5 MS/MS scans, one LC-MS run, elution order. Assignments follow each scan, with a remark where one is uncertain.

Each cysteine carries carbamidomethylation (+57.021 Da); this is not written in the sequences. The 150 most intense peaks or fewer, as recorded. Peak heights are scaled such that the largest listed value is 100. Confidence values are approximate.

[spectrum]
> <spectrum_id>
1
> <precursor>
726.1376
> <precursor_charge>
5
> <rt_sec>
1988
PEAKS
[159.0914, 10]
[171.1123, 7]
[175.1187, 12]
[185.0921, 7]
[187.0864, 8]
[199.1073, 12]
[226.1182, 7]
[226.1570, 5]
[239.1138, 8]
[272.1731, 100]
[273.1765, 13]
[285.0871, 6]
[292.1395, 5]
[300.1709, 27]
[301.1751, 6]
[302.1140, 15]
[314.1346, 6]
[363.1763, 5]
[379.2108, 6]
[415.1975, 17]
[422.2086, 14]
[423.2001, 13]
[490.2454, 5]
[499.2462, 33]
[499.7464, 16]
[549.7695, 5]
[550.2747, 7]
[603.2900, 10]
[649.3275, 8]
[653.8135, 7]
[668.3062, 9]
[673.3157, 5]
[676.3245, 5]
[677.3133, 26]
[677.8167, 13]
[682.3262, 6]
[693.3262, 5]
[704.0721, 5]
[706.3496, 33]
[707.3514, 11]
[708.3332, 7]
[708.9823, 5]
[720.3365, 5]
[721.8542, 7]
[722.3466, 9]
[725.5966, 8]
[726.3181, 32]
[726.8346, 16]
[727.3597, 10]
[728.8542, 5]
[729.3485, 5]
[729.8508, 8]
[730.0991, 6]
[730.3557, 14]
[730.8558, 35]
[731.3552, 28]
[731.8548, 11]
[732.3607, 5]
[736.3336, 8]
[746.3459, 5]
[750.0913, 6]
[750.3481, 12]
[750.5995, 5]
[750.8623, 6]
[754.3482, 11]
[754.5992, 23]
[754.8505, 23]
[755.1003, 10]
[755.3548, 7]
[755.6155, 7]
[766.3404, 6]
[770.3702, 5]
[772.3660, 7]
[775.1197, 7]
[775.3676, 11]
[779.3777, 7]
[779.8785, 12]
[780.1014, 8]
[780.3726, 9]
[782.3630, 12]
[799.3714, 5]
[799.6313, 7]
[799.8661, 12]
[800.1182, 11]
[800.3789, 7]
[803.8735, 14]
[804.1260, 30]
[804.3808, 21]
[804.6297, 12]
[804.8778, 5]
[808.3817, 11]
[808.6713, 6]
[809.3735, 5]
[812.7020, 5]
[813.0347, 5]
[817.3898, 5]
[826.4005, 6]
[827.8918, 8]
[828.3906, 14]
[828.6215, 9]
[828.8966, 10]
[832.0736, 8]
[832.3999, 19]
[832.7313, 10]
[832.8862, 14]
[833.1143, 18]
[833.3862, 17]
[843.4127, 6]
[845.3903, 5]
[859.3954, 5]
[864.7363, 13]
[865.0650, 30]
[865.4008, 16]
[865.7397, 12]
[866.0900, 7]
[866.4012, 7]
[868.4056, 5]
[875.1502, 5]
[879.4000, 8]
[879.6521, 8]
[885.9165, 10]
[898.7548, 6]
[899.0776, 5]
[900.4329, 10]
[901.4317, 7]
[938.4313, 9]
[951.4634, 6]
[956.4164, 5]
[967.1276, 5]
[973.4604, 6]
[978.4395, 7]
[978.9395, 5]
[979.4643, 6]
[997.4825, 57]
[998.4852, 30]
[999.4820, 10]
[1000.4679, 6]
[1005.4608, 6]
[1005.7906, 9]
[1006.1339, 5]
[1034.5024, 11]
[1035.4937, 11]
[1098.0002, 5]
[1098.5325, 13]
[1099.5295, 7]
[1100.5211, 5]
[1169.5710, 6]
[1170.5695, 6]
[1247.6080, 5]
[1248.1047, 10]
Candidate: IWDPTPSHTPAGAATPGRGDT(+79.97)PGHATPGHGGATSSAR
Match probability: 0.60
Alternatives: IWDPTPSHTPAGAAT(+79.97)PGRGDTPGHATPGHGGATSSAR, 0.20; another sequence or form, 0.20
The peaks do not settle the modification site.
Fragment matches for the leading candidate: {"159.0914": "immonium W", "175.1187": "y1", "226.1182": "int. PAG", "272.1731": "a2", "273.1765": "a2 isotope", "292.1395": "int. PGH", "300.1709": "b2", "301.1751": "b2 isotope", "314.1346": "int. DPT", "363.1763": "int. PGHA", "415.1975": "b3", "422.2086": "y9 2+", "423.2001": "int. TPSH", "490.2454": "y11-H2O 2+", "499.2462": "y11 2+", "499.7464": "y11 2+ isotope", "549.7695": "y12 2+", "550.2747": "y12 2+ isotope", "649.3275": "y7", "653.8135": "y14 2+", "682.3262": "y15 2+", "706.3496": "y8", "707.3514": "y8 isotope", "721.8542": "y16-H2O 2+", "722.3466": "y16-NH3 2+", "730.8558": "y16 2+", "731.3552": "y16 2+ isotope", "731.8548": "y16 2+ 2nd isotope", "732.3607": "y16 2+ 3rd isotope", "772.3660": "y17-H3PO4 2+", "779.3777": "b7-H2O", "843.4127": "y9", "864.7363": "y28 3+", "865.0650": "y28 3+ isotope", "865.4008": "y28 3+ 2nd isotope", "865.7397": "y28 3+ 3rd isotope", "900.4329": "y10", "901.4317": "y10 isotope", "979.4643": "y11-H2O", "997.4825": "y11", "998.4852": "y11 isotope", "999.4820": "y11 2nd isotope", "1005.4608": "y32 3+", "1005.7906": "y32 3+ isotope", "1006.1339": "y32 3+ 2nd isotope", "1035.4937": "b9", "1098.5325": "y12", "1099.5295": "y12 isotope", "1169.5710": "y13", "1170.5695": "y13 isotope", "1247.6080": "y28-H3PO4 2+", "1248.1047": "y28-H3PO4 2+ isotope"}

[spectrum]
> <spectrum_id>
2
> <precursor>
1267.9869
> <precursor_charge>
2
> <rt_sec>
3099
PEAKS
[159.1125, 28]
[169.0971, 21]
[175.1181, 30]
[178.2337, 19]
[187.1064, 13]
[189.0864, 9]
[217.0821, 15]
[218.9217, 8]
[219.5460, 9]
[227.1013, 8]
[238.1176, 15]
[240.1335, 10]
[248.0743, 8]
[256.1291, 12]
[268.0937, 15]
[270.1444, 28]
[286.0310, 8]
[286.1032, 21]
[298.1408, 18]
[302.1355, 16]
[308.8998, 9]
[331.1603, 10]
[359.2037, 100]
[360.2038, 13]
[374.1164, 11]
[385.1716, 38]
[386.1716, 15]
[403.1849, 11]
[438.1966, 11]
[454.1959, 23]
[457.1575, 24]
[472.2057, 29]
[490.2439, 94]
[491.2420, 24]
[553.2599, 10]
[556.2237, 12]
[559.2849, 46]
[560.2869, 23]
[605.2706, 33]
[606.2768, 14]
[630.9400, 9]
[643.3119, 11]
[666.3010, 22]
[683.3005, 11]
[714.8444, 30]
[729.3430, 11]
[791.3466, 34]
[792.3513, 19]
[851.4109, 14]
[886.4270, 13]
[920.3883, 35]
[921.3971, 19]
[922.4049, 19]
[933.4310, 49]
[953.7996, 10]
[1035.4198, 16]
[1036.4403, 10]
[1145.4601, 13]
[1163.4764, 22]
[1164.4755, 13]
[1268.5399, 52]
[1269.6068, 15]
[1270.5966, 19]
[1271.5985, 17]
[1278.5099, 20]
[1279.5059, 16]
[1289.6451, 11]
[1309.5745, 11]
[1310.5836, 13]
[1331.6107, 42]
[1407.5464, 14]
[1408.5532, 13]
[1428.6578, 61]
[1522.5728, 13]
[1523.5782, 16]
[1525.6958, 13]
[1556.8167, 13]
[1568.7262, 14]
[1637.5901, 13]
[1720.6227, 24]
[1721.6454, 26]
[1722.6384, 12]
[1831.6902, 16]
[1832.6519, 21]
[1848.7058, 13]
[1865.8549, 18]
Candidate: SVDTSVQT(+79.97)DDEDQDEWDMPSR
Match probability: 0.90
Alternatives: SVDTS(+79.97)VQTDDEDQDEWDMPSR, 0.10
The peaks do not settle the modification site.
Chemical formula: C98H148N27O48PS; Order not shown by the fragments: S1-V2, S5-T8, P19-S20
Fragment matches for the leading candidate: {"159.1125": "a2", "169.0971": "b2-H2O", "175.1181": "y1", "187.1064": "b2", "189.0864": "int. TS", "217.0821": "int. DT", "302.1355": "b3", "359.2037": "y3", "360.2038": "y3 isotope", "385.1716": "b4-H2O", "386.1716": "b4-H2O isotope", "403.1849": "b4", "472.2057": "b5-H2O", "490.2439": "y4", "605.2706": "y5", "606.2768": "y5 isotope", "791.3466": "y6", "792.3513": "y6 isotope", "920.3883": "y7", "921.3971": "y7 isotope", "922.4049": "y7 2nd isotope", "1035.4198": "y8", "1145.4601": "y9-H2O", "1163.4764": "y9", "1164.4755": "y9 isotope", "1278.5099": "y10", "1279.5059": "y10 isotope", "1407.5464": "y11", "1408.5532": "y11 isotope", "1522.5728": "y12", "1523.5782": "y12 isotope", "1637.5901": "y13", "1720.6227": "y14-H3PO4", "1848.7058": "y15-H3PO4"}

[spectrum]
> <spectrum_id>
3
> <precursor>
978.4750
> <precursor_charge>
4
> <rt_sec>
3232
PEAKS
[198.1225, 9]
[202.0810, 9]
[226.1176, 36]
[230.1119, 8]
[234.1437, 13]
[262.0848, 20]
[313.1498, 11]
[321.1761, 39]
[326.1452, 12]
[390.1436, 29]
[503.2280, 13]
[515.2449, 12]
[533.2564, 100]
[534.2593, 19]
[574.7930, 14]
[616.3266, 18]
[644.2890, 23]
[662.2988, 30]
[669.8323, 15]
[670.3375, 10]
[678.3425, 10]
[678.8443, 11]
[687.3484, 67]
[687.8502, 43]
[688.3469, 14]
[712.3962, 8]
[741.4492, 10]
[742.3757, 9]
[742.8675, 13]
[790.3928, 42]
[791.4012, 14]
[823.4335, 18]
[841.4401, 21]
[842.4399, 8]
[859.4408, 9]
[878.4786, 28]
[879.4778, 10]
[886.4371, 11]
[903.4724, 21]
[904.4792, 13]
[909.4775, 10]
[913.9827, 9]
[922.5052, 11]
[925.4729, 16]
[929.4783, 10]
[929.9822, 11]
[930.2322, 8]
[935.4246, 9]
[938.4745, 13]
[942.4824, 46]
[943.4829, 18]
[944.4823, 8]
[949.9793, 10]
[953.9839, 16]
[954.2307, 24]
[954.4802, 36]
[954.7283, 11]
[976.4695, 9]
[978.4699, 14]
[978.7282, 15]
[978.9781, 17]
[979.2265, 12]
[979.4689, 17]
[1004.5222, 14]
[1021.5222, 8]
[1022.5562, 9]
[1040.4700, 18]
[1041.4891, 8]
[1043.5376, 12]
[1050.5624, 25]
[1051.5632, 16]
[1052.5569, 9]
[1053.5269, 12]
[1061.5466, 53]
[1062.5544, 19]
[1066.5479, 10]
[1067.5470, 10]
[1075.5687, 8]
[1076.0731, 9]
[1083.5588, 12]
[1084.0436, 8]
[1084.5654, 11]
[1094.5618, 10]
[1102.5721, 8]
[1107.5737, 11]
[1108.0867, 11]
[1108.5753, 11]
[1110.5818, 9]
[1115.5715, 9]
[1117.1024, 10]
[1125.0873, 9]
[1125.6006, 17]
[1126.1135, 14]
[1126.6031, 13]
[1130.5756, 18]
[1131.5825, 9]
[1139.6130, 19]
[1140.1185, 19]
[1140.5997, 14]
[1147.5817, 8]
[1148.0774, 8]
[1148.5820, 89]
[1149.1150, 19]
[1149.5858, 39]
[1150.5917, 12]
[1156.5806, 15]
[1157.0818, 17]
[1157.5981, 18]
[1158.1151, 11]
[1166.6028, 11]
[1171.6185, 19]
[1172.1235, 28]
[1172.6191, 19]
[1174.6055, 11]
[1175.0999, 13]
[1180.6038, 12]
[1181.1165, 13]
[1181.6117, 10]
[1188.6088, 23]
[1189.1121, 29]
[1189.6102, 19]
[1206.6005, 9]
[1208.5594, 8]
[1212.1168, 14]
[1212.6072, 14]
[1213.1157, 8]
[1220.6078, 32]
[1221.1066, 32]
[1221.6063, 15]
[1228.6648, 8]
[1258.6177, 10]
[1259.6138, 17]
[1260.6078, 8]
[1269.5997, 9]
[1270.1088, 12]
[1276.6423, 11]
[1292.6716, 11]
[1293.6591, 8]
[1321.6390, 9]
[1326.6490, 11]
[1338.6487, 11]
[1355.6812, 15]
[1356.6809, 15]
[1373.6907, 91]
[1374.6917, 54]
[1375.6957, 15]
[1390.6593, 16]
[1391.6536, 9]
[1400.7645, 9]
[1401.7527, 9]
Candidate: M(+15.99)NQLLSRT(+79.97)PALS(+79.97)PQRPLTTQQPQSGTLKEPDSSK
Match probability: 0.75
Alternatives: M(+15.99)NQLLS(+79.97)RTPALS(+79.97)PQRPLTTQQPQSGTLKEPDSSK, 0.20
The peaks do not settle the modification site.
Fragment matches for the leading candidate: {"198.1225": "int. PQ-CO", "226.1176": "int. PQ", "230.1119": "int. TQ", "234.1437": "y2", "262.0848": "b2", "313.1498": "int. PQS", "321.1761": "y3", "326.1452": "b3-CH4SO", "390.1436": "b3", "503.2280": "b4", "515.2449": "y5-H2O", "533.2564": "y5", "534.2593": "y5 isotope", "574.7930": "y11 2+", "644.2890": "y6-H2O", "662.2988": "y6", "678.3425": "y13-H2O 2+", "678.8443": "y13-NH3 2+", "687.3484": "y13 2+", "687.8502": "y13 2+ isotope", "688.3469": "y13 2+ 2nd isotope", "742.3757": "y14-H2O 2+", "742.8675": "y14-NH3 2+", "790.3928": "y7", "791.4012": "y7 isotope", "841.4401": "b7-H2O", "842.4399": "b7-H2O isotope", "859.4408": "b7", "903.4724": "y8", "904.4792": "y8 isotope", "925.4729": "y25 3+", "935.4246": "b15 2+", "942.4824": "b8-H3PO4", "943.4829": "b8-H3PO4 isotope", "944.4823": "b8-H3PO4 2nd isotope", "953.9839": "precursor-H3PO4 4+", "954.2307": "precursor-H3PO4 4+ isotope", "954.4802": "precursor-H3PO4 4+ 2nd isotope", "954.7283": "precursor-H3PO4 4+ 3rd isotope", "978.4699": "precursor 4+", "978.7282": "precursor 4+ isotope", "978.9781": "precursor 4+ 2nd isotope", "979.2265": "precursor 4+ 3rd isotope", "1004.5222": "y9", "1021.5222": "y19 2+", "1040.4700": "b8", "1043.5376": "y10-H2O", "1061.5466": "y10", "1062.5544": "y10 isotope", "1110.5818": "b10-H3PO4", "1130.5756": "y11-H2O", "1131.5825": "y11-H2O isotope", "1148.5820": "y11", "1149.5858": "y11 isotope", "1150.5917": "y11 2nd isotope", "1156.5806": "b20-H3PO4 2+", "1157.0818": "b20-H3PO4 2+ isotope", "1208.5594": "b10", "1212.1168": "y22 2+", "1220.6078": "b21-H3PO4 2+", "1221.1066": "b21-H3PO4 2+ isotope", "1221.6063": "b21-H3PO4 2+ 2nd isotope", "1258.6177": "y12-H2O", "1259.6138": "y12-NH3", "1260.6078": "y12-NH3 isotope", "1269.5997": "b21 2+", "1270.1088": "b21 2+ isotope", "1276.6423": "y12", "1321.6390": "b11", "1355.6812": "y13-H2O", "1356.6809": "y13-NH3", "1373.6907": "y13", "1374.6917": "y13 isotope", "1375.6957": "y13 2nd isotope", "1390.6593": "b12-H3PO4", "1391.6536": "b12-H3PO4 isotope"}

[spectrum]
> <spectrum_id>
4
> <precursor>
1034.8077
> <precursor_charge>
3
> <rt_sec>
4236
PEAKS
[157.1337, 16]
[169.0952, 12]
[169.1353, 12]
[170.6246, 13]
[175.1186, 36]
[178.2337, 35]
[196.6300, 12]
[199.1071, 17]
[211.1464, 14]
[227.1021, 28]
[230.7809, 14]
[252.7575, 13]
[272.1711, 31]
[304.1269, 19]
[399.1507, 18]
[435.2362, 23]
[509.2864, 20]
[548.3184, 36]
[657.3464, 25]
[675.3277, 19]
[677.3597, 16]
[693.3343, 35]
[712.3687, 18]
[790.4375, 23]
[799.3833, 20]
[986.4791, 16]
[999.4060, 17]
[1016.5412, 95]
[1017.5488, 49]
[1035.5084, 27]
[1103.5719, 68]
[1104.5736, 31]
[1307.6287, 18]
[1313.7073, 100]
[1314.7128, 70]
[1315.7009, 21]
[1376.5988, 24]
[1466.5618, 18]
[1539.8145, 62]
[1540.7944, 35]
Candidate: ALQSHSS(+79.97)PECKEEPEPLSPELEYIPR
Match probability: 0.55
Alternatives: ALQSHS(+79.97)SPECKEEPEPLSPELEYIPR, 0.15; ALQS(+79.97)HSSPECKEEPEPLSPELEYIPR, 0.15
The peaks do not settle the modification site.
Fragment matches for the leading candidate: {"157.1337": "a2", "175.1186": "y1", "199.1071": "int. PE-CO", "227.1021": "int. PE", "272.1711": "y2", "548.3184": "y4", "677.3597": "y5", "693.3343": "b7-H3PO4", "790.4375": "y6", "1016.5412": "y8", "1017.5488": "y8 isotope", "1103.5719": "y9", "1104.5736": "y9 isotope", "1313.7073": "y11", "1314.7128": "y11 isotope", "1539.8145": "y13"}

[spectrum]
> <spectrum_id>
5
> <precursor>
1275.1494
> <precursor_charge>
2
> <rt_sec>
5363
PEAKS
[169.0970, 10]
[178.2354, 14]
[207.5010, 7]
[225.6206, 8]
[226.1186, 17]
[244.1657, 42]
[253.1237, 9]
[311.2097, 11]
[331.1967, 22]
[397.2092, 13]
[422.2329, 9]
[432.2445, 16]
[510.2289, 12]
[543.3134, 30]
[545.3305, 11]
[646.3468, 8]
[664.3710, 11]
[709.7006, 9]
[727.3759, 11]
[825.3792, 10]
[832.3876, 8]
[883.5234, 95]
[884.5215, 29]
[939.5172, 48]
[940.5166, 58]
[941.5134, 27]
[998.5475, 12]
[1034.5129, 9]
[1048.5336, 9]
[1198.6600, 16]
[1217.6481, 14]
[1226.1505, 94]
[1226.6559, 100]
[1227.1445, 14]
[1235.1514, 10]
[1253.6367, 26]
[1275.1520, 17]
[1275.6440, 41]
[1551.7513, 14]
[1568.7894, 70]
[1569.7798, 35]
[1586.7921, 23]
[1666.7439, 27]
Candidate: AVS(+79.97)EVSINRSLDSLDPAGLLTSPK
Match probability: 0.45
Alternatives: AVSEVS(+79.97)INRSLDSLDPAGLLTSPK, 0.25; AVSEVSINRS(+79.97)LDSLDPAGLLTSPK, 0.20
The peaks do not settle the modification site.
Fragment matches for the leading candidate: {"169.0970": "int. PA", "226.1186": "int. PAG", "244.1657": "y2", "331.1967": "y3", "397.2092": "int. LDPA", "432.2445": "y4", "545.3305": "y5", "727.3759": "b14-H3PO4 2+", "825.3792": "b15-NH3 2+", "883.5234": "y9", "884.5215": "y9 isotope", "940.5166": "y18-NH3 2+", "998.5475": "y10", "1198.6600": "y12", "1226.1505": "precursor-H3PO4 2+", "1226.6559": "precursor-H3PO4 2+ isotope", "1253.6367": "b12-H3PO4", "1275.1520": "precursor 2+", "1275.6440": "precursor 2+ isotope", "1551.7513": "b14", "1568.7894": "b15-H3PO4", "1569.7798": "b15-H3PO4 isotope", "1666.7439": "b15"}

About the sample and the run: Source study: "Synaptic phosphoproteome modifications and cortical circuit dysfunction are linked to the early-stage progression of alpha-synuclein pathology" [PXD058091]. The sample was taken from Mus musculus. Experimental condition: strain: C57; material: sensorimotor cortex homogenate; treatment: alpha-synuclein preformed fibrils; time: 3 months post-injection; extract: phosphopeptide enrichment (PolyMAC). Digest: trypsin. These are HCD spectra acquired on Orbitrap Fusion Lumos.